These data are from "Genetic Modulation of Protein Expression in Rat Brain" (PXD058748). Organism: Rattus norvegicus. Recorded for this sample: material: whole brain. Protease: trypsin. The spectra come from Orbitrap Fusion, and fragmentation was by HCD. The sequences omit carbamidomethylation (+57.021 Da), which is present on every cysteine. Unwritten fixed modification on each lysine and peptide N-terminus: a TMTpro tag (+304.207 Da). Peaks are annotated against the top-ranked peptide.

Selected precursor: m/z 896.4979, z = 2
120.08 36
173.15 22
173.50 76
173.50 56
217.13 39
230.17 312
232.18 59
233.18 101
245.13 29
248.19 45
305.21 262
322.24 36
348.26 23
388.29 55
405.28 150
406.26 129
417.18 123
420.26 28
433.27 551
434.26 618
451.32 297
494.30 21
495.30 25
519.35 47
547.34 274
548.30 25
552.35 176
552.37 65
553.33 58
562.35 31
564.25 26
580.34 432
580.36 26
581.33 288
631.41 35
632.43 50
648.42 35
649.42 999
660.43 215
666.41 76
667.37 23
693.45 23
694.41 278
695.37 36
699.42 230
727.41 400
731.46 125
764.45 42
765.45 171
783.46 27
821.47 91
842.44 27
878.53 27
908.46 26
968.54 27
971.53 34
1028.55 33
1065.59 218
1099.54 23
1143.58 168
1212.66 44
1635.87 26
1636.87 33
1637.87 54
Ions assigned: 451.32 (y1 +K), 552.37 (y2 +T), 649.42 (y3 +P), 764.45 (y4 +D), 821.47 (y5 +G), 968.54 (y6 +F), 1065.59 (y7 +P), 1212.66 (y8 +F), 433.27 (b1 +Q), 580.34 (b2 +F), 727.41 (b3 +F), 971.53 (b5 +PF), 1028.55 (b6 +G), 1143.58 (b7 +D), 631.41 (y3-18), 405.28 (a1), 552.35 (a2), 699.42 (a3), 217.13 (int FP-28), 245.13 (int FP), 417.18 (int PFGD), 120.08 (imm F), 305.21 (tag ion)
Match: QFFPFGDPTK 0.99
Chemical formula: C74[13C]14H128N14[15N]4O21; Backbone bonds with an ion: 9 of 9; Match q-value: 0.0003; Protein's organism: Rattus norvegicus